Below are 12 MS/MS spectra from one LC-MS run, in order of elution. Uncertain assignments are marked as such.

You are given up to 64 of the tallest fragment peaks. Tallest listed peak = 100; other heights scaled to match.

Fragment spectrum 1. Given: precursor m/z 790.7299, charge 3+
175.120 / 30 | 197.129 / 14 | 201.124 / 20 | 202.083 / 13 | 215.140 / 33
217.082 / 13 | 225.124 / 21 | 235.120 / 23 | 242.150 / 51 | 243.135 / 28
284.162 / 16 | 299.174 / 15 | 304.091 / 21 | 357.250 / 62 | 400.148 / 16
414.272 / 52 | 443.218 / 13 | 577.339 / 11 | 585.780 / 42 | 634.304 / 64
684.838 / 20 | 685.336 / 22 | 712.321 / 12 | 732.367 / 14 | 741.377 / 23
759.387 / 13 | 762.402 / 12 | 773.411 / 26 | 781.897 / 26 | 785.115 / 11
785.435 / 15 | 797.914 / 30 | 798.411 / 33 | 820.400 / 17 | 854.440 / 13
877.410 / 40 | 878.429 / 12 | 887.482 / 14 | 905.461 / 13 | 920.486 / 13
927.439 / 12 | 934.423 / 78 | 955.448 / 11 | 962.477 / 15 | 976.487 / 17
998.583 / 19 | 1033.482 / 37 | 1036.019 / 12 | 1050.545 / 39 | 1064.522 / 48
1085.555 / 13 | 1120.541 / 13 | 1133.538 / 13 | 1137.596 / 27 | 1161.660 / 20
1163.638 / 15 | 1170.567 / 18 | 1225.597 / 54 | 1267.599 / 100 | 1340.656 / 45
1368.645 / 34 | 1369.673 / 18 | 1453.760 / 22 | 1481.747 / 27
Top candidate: LQGFDN(+0.98)VILTPHVGGSTEEAQR picked at isotope +1
Confidence in the match: 90%
Mods: deamidation on N6
Cleavages seen: 12 of 21
Stretches of unproven order: L1-Q2, D5-V7, G15-Q21
Interpreted peaks: y1 175.12, y8 877.41, y9 934.42, y10 1033.48, y11 1170.57, y11++ 585.78, y12 1267.60, y12++ 634.30, y13 1368.65, y13++ 684.84, y14 1481.75, y14++ 741.38, y15++ 797.91, y18++ 962.48, y19++ 1036.02, y20++ 1064.52, b2 242.15, b3 299.17, y14-H2O++ 732.37, b2-NH3 225.12, b10-NH3 1085.56, internal LT-H2O 197.13, internal GGS 202.08, internal LT 215.14, internal PH 235.12, internal DN(+0.98)VI 443.22, y13++ isotope 685.34, y15++ isotope 798.41

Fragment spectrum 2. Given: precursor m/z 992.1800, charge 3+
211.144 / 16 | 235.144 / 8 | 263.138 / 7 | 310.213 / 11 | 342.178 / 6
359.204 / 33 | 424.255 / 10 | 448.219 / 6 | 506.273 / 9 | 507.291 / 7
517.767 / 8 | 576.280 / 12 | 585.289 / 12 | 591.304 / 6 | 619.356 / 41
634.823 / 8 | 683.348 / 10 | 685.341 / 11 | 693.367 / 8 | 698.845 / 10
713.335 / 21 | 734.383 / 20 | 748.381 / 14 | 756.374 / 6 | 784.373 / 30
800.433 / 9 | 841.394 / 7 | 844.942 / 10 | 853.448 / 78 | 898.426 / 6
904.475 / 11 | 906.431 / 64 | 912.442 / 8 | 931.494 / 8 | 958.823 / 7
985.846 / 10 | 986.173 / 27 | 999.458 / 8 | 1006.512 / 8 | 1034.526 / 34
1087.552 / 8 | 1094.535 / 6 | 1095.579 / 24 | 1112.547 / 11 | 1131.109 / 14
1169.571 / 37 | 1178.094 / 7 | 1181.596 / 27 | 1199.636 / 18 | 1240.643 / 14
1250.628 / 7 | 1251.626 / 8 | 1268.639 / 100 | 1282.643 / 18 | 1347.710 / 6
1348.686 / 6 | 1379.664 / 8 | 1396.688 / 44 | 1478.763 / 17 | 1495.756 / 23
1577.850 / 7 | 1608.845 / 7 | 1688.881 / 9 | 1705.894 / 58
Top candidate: VYGQQHAGGTLGVPIVNTFKGDDLFPSR picked at isotope +1
Confidence in the match: 99%
Mods: none
Cleavages seen: 22 of 27
Stretches of unproven order: G3-Q4, G9-T10, G21-D22, P26-R28
Interpreted peaks: y3 359.20, y4 506.27, y5 619.36, y6 734.38, y8 906.43, y9 1034.53, y9++ 517.77, y10 1181.60, y10++ 591.30, y11 1282.64, y12 1396.69, y12++ 698.85, y13 1495.76, y13++ 748.38, y14 1608.85, y15 1705.89, y15++ 853.45, y17++ 931.49, y21++ 1095.58, y22++ 1131.11, y23++ 1199.64, y26+++ 904.48, y27+++ 958.82, b2 263.14, b4 448.22, b5 576.28, b6 713.34, b7 784.37, b8 841.39, b10 999.46, b11 1112.55, b12 1169.57, b12++ 585.29, b13 1268.64, b13++ 634.82, b14++ 683.35, b15 1478.76, b16 1577.85, b23++ 1178.09, y3-NH3 342.18, y12-NH3 1379.66, y15-NH3++ 844.94, b11-H2O 1094.54, b13-H2O 1250.63, a2 235.14, a6 685.34, a7 756.37, a13 1240.64, p-H2O+++ 985.85, p-NH3+++ 986.17, internal PI 211.14, internal VPI 310.21, internal PIVN 424.26, b13-H2O isotope 1251.63

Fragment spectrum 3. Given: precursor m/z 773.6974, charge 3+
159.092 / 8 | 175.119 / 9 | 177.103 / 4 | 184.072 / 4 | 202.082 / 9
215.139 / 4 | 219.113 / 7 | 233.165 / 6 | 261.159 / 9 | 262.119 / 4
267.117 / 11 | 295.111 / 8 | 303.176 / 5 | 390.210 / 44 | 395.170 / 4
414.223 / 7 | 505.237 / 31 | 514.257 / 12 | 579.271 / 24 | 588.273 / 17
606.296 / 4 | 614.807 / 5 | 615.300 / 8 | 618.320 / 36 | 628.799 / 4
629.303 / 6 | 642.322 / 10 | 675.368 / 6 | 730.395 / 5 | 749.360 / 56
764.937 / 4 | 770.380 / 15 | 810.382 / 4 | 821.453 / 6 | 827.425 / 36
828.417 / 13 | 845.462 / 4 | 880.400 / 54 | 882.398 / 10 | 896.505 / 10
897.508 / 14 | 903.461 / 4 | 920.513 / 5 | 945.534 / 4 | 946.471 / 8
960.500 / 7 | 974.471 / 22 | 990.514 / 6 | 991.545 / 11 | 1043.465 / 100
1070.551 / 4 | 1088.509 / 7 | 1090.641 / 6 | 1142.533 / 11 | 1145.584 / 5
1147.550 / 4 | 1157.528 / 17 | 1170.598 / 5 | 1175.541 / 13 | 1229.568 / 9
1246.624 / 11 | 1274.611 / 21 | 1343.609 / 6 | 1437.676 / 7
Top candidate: IREDQQGFNSVYMMLDSGAR picked at isotope +2
Confidence in the match: 99%
Mods: none
Cleavages seen: 14 of 19
Stretches of unproven order: I1-D4, G7-F8, G18-A19
Interpreted peaks: y1 175.12, y3 303.18, y4 390.21, y5 505.24, y6 618.32, y7 749.36, y8 880.40, y9 1043.47, y10 1142.53, y11 1229.57, y12 1343.61, b4 514.26, b5 642.32, b6 770.38, b8 974.47, b9 1088.51, b10 1175.54, b10++ 588.27, b11 1274.61, b12 1437.68, b10-H2O 1157.53, b10-H2O++ 579.27, b11-H2O++ 628.80, b11-NH3++ 629.30, a8 946.47, a10 1147.55, a11 1246.62, internal NS-H2O 184.07, internal NS 202.08, internal FN 262.12, internal YM-CO 267.12, internal YM 295.11

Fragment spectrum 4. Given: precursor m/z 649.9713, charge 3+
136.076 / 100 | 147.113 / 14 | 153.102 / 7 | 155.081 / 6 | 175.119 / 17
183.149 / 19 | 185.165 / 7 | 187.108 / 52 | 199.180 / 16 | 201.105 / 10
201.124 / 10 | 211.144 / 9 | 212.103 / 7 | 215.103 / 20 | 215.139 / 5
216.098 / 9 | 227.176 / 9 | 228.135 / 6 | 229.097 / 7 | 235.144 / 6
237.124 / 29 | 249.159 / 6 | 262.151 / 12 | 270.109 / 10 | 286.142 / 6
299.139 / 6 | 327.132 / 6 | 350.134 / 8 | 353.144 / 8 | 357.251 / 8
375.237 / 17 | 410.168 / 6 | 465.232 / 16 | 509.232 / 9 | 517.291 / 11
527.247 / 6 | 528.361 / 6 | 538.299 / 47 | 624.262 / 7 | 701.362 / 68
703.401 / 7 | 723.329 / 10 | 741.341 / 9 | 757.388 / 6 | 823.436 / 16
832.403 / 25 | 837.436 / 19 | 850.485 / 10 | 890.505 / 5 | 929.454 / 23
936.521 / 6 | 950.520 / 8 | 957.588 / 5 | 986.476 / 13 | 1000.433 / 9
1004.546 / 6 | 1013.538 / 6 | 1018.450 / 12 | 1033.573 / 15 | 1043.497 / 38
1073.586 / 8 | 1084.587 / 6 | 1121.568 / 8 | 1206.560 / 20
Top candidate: DVGPDGTVYGGPMYYLSR picked at isotope +1
Confidence in the match: 99%
Mods: none
Cleavages seen: 11 of 17
Stretches of unproven order: D1-V2, G3-V8
Interpreted peaks: y1 175.12, y2 262.15, y3 375.24, y4 538.30, y5 701.36, y6 832.40, y7 929.45, y7++ 465.23, y8 986.48, y9 1043.50, y10 1206.56, b2 215.10, b8 741.34, b11 1018.45, b7-H2O 624.26, b8-H2O 723.33, b11-H2O 1000.43, a2 187.11, internal GP 155.08, internal TV 201.12, internal GGP 212.10, internal GPD 270.11, internal YY-CO 299.14, internal YY 327.13, internal YYLS 527.25, imm(Y) 136.08

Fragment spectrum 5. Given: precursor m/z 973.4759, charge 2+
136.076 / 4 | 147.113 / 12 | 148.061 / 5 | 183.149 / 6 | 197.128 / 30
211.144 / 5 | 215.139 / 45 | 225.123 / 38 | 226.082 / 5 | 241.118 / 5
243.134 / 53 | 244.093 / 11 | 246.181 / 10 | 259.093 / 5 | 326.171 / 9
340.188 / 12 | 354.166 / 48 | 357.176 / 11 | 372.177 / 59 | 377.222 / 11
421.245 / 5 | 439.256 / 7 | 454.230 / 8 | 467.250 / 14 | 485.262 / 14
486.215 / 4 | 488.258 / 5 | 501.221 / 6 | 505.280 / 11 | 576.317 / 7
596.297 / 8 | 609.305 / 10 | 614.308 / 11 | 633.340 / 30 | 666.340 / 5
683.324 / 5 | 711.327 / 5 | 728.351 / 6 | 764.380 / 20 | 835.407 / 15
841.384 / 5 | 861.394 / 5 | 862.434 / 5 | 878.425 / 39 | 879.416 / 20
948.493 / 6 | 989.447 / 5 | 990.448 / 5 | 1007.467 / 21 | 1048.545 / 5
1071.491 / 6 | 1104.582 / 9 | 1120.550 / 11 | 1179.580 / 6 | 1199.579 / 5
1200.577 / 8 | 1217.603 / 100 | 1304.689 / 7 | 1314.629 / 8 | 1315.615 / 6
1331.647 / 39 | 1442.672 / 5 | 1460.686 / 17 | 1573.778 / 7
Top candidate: EIELENPLENMGAQMVK picked at isotope +1
Confidence in the match: 99%
Mods: none
Cleavages seen: 15 of 16
Stretches of unproven order: E1-I2
Interpreted peaks: y1 147.11, y2 246.18, y3 377.22, y4 505.28, y5 576.32, y6 633.34, y7 764.38, y8 878.43, y9 1007.47, y10 1120.55, y11 1217.60, y11++ 609.31, y12 1331.65, y13 1460.69, y14 1573.78, b2 243.13, b3 372.18, b4 485.26, b5 614.31, b6 728.35, y4-NH3 488.26, y8-NH3 861.39, y9-H2O 989.45, y9-NH3 990.45, y11-NH3 1200.58, y12-NH3 1314.63, y13-H2O 1442.67, b2-H2O 225.12, b3-H2O 354.17, b4-H2O 467.25, b5-H2O 596.30, b6-NH3 711.33, a2 215.14, internal PL-CO 183.15, internal PL 211.14, internal EN-H2O 226.08, internal EN 244.09, internal PLE 340.19, internal LEN 357.18, internal LENP 454.23

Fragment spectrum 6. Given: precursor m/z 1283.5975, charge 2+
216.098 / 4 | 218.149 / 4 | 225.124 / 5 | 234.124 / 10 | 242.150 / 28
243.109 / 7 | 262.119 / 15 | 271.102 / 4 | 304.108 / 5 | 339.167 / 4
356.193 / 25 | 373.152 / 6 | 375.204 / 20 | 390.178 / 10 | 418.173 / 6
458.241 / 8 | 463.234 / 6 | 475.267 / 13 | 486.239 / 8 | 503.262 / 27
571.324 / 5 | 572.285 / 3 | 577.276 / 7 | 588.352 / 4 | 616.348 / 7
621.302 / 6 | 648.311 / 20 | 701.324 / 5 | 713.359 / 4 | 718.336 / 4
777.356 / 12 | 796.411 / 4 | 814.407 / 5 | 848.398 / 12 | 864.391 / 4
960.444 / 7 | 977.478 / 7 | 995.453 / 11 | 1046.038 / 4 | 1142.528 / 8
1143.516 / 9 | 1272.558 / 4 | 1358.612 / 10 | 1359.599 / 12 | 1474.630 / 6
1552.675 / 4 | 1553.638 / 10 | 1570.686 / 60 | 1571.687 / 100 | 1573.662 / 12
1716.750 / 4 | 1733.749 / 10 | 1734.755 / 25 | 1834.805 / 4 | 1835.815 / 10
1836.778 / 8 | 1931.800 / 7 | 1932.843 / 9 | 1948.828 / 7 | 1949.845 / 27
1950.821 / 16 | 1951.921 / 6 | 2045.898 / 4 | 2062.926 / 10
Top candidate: LQNFINTYPDSEFFAEANNMAK picked at isotope +2
Confidence in the match: 65%
Runners-up: LQNFIN(+0.98)TYPDSEFFAEANNMAK picked at isotope +1 (prob. 30%)
A deamidated peptide is hard to tell from a heavier isotope of the unmodified one.
Interpreted peaks (best match): y2 218.15, y4 463.23, y5 577.28, y6 648.31, y7 777.36, y8 848.40, y9 995.45, y10 1142.53, y12 1358.61, y14 1570.69, y15 1733.75, y16 1834.81, y17 1948.83, b2 242.15, b3 356.19, b4 503.26, b5 616.35, y14-NH3 1553.64, y15-NH3 1716.75, y17-NH3 1931.80, b2-NH3 225.12, b3-NH3 339.17, b4-NH3 486.24, b6-NH3 713.36, b7-NH3 814.41, b8-NH3 977.48, b13-NH3 1552.68, a4 475.27, a5 588.35, internal NT 216.10, internal NF-CO 234.12, internal QN 243.11, internal NF 262.12, internal NFI 375.20, internal QNF 390.18, y14 isotope 1571.69, y15 isotope 1734.76, y16 isotope 1835.82, y17 isotope 1949.85

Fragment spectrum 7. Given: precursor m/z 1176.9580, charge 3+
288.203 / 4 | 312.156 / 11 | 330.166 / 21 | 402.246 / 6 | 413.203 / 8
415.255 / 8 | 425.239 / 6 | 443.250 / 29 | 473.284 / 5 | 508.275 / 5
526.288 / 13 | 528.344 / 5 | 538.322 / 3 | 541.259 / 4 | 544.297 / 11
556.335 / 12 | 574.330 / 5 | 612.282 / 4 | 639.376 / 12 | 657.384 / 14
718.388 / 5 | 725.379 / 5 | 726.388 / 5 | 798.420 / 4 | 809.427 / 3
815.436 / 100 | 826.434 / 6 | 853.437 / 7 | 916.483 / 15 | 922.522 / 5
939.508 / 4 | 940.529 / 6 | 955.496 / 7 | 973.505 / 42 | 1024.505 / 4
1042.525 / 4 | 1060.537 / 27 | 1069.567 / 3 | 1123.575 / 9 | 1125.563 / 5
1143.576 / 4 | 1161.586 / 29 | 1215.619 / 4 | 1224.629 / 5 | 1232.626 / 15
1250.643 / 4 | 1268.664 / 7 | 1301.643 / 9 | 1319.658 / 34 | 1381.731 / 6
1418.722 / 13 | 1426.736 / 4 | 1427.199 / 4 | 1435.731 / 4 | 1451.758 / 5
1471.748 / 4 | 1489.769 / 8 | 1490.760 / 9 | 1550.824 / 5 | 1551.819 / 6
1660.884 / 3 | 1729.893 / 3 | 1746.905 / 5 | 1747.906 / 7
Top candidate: LSEIITPSVEQALQGNVSGLAVSATSGTPGSTANIR picked at isotope +3
Confidence in the match: 80%
Runners-up: LSEIITPSVEQALQGN(+0.98)VSGLAVSATSGTPGSTANIR picked at isotope +2 (prob. 15%)
A deamidated peptide is hard to tell from a heavier isotope of the unmodified one.
Interpreted peaks (best match): y2 288.20, y3 402.25, y4 473.28, y5 574.33, y7 718.39, y8 815.44, y9 916.48, y10 973.51, y11 1060.54, y12 1161.59, y13 1232.63, y14 1319.66, y15 1418.72, y16 1489.77, y19 1746.91, b3 330.17, b4 443.25, b5 556.34, b6 657.38, b9 940.53, b10 1069.57, b12 1268.66, y10-H2O 955.50, y11-H2O 1042.53, y12-H2O 1143.58, y14-H2O 1301.64, y16-H2O 1471.75, y30-NH3++ 1426.74, b3-H2O 312.16, b4-H2O 425.24, b5-H2O 538.32, b6-H2O 639.38, b9-H2O 922.52, a4 415.26, internal PSVE 413.20, internal PSVEQ 541.26, y16 isotope 1490.76, y19 isotope 1747.91

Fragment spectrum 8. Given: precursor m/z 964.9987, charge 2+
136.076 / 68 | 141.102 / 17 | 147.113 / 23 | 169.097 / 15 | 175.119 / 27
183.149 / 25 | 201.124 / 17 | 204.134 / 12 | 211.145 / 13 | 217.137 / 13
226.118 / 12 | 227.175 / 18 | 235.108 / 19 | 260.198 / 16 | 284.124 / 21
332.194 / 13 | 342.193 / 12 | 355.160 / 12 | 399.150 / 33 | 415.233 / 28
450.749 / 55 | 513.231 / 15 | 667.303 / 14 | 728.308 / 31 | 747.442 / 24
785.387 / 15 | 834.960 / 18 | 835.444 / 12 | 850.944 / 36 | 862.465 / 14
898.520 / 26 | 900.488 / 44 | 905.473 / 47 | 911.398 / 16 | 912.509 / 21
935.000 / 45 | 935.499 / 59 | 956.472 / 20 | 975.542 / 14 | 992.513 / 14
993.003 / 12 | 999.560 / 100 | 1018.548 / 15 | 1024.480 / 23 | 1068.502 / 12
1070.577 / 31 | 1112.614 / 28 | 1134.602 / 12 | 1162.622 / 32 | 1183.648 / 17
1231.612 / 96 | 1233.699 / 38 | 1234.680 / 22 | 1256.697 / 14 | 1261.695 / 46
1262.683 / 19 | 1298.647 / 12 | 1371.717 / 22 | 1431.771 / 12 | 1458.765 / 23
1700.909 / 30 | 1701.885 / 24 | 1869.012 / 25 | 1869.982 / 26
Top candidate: AGMPLSDGSITPEDILAIK picked at isotope +1
Confidence in the match: 90%
Mods: none
Cleavages seen: 9 of 18
Stretches of unproven order: A1-G2, P4-L5, G8-I10, P12-A17
Interpreted peaks: y1 147.11, y2 260.20, y8 898.52, y9 999.56, y12 1256.70, y13 1371.72, y14 1458.77, y16++ 834.96, y17++ 900.49

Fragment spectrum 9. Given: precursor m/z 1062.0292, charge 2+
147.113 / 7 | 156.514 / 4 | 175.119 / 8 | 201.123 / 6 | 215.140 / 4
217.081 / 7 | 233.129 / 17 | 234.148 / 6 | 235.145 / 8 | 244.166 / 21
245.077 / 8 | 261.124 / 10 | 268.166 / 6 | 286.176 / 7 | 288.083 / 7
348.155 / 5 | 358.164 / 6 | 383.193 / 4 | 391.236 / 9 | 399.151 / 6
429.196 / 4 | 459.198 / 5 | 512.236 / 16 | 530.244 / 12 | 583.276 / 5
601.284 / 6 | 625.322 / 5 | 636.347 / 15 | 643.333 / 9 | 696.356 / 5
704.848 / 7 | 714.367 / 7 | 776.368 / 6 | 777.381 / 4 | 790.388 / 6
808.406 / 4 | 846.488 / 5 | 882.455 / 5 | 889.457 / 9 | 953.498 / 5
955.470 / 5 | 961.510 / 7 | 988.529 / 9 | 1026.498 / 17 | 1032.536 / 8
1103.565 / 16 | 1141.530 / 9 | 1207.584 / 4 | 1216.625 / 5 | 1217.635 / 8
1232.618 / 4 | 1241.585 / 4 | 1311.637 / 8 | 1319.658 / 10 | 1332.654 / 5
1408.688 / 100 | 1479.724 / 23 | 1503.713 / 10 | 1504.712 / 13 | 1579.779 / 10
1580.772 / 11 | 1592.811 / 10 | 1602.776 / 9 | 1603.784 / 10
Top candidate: N(+0.98)EITALAPGIDAFGDNIAYR picked at isotope +1
Confidence in the match: 90%
Mods: deamidation on N1
Cleavages seen: 11 of 19
Stretches of unproven order: N1-E2, T4-A5, G9-I10, F13-D15, N16-Y19
Interpreted peaks: y1 175.12, y5 636.35, y8 955.47, y9 1026.50, y10 1141.53, y12 1311.64, y13 1408.69, y13++ 704.85, y14 1479.72, y15 1592.81, b2 245.08, b3 358.16, b5 530.24, b6 643.33, b7 714.37, y7-H2O 790.39, b5-H2O 512.24, b6-H2O 625.32, b7-H2O 696.36, a2 217.08, internal IT 215.14, internal PGI 268.17, internal ITA 286.18, internal PGID 383.19

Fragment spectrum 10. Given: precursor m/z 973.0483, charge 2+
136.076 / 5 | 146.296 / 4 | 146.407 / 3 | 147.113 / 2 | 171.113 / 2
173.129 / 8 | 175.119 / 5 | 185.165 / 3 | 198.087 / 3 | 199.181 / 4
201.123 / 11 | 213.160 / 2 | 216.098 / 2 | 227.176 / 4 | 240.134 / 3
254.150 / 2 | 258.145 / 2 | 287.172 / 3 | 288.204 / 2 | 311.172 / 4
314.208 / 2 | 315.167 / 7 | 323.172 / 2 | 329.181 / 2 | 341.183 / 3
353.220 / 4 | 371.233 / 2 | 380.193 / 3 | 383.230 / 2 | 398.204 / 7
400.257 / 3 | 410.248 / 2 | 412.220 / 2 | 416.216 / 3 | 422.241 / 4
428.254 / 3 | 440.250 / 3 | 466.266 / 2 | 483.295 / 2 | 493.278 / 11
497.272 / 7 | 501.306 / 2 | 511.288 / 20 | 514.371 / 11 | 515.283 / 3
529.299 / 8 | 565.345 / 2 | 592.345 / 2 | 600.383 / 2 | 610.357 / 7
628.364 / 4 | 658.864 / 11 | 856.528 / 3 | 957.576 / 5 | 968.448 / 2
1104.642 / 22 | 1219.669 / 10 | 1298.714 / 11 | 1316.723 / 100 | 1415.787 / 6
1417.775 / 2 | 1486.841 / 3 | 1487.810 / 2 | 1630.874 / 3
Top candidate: TVIGSAVPDFTGGLDLILR picked at isotope +1
Confidence in the match: 99%
Mods: none
Cleavages seen: 13 of 18
Stretches of unproven order: T1-V2, G12-D15
Interpreted peaks: y1 175.12, y2 288.20, y4 514.37, y8 856.53, y9 957.58, y10 1104.64, y11 1219.67, y12 1316.72, y12++ 658.86, y13 1415.79, y14 1486.84, y16 1630.87, b2 201.12, b3 314.21, b4 371.23, b6 529.30, b7 628.36, y12-H2O 1298.71, b4-H2O 353.22, b5-H2O 440.25, b6-H2O 511.29, b7-H2O 610.36, a2 173.13, a6 501.31, internal IG 171.11, internal VI-CO 185.17, internal GSA-H2O 198.09, internal LI-CO 199.18, internal VI 213.16, internal GSA 216.10, internal LI 227.18, internal IGS-H2O 240.13, internal IGS 258.15, internal GSAV 315.17, internal IGSA 329.18

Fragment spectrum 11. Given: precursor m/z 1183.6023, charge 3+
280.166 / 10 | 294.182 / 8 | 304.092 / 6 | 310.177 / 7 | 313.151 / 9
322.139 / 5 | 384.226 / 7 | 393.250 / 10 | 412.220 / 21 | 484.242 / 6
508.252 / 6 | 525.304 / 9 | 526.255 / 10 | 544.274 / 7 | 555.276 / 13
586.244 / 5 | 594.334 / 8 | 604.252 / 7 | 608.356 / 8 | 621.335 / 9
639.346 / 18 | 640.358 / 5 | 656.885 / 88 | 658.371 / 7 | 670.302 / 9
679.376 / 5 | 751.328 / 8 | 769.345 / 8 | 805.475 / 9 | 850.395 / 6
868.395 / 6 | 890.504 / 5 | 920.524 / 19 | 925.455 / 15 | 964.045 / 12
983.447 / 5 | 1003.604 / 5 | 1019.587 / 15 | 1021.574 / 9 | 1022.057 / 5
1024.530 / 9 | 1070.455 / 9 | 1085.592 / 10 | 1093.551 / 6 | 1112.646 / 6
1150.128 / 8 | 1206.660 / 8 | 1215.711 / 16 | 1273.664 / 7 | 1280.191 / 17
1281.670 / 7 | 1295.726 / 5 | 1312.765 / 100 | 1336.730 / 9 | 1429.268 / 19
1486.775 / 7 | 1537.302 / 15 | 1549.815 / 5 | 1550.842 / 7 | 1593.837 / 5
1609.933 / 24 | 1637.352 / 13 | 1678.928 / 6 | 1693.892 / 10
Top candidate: EIESYFVDN(+0.98)GIDPTGLGEPSLPPVVGALANALYK picked at isotope +2
Confidence in the match: 85%
Mods: deamidation on N9
Cleavages seen: 10 of 33
Stretches of unproven order: E1-F6, N9-E18, P19-L21, P23-V24, G26-L28, A29-L32, Y33-K34
Interpreted peaks: y2 310.18, y6 679.38, y9 920.52, y10 1019.59, y12 1215.71, y12++ 608.36, y13 1312.77, y13++ 656.89, y16 1609.93, y16++ 805.48, b6 769.35, b7 868.40, b8 983.45, y13-NH3 1295.73, y26-H2O++ 1273.66, b5-H2O 604.25, b6-H2O 751.33, b7-H2O 850.40, internal PPV 294.18, internal PPVV 393.25, internal PTGLGE 555.28

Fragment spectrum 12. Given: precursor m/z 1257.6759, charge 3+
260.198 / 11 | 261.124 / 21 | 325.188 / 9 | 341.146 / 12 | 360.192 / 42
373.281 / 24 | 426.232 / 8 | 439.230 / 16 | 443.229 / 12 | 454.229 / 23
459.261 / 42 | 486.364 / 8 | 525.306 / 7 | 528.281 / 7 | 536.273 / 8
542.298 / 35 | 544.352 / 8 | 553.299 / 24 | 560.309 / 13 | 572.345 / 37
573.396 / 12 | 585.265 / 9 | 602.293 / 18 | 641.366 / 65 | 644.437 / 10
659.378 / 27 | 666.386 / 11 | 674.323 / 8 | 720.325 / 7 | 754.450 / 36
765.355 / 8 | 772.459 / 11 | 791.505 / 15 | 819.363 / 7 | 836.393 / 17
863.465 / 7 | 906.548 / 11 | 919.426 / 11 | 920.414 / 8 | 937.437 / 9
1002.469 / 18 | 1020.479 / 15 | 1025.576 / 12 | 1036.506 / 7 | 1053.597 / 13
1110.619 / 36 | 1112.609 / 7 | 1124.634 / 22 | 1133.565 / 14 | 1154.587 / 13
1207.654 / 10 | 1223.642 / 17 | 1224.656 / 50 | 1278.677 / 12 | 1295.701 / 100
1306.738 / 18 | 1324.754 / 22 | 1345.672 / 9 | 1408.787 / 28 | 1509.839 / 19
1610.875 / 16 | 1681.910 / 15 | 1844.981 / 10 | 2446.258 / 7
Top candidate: SIPYVVLPENIVPGVANYYATTIANGFDFASILIK picked at isotope +1
Confidence in the match: 99%
Mods: none
Cleavages seen: 20 of 34
Stretches of unproven order: S1-V5, P8-N10, I11-V12, P13-Y18, F27-D28, I34-K35
Interpreted peaks: y2 260.20, y3 373.28, y4 486.36, y5 573.40, y6 644.44, y7 791.51, y9 1053.60, y10 1110.62, y11 1224.66, y12 1295.70, y13 1408.79, y14 1509.84, y15 1610.88, y16 1681.91, y17 1844.98, y23 2446.26, y23++ 1223.64, b5 560.31, b6 659.38, b7 772.46, b10 1112.61, b12 1324.75, y12-NH3 1278.68, b4-H2O 443.23, b5-H2O 542.30, b6-H2O 641.37, b7-H2O 754.45, b12-H2O 1306.74, internal PY 261.12, internal PGVA 325.19, internal PEN 341.15, internal PYV 360.19, internal PGVAN 439.23, internal LPEN 454.23, internal PYVV 459.26, internal PENIV 553.30, internal PYVVL 572.35, internal PGVANY 602.29

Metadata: The sample comes from Maribacter sp. MAR_2009_72. Recorded for this sample: strain: MAR_2009_72 (DSM 29384); material: cells; medium: HaHa_100V with 0.3 g/L casamino acids; treatment: galactose; dose: 2 g/L; time: harvest at OD600 0.25. Protease for the digest: trypsin. Mass spectrometer Q Exactive HF, fragmentation HCD.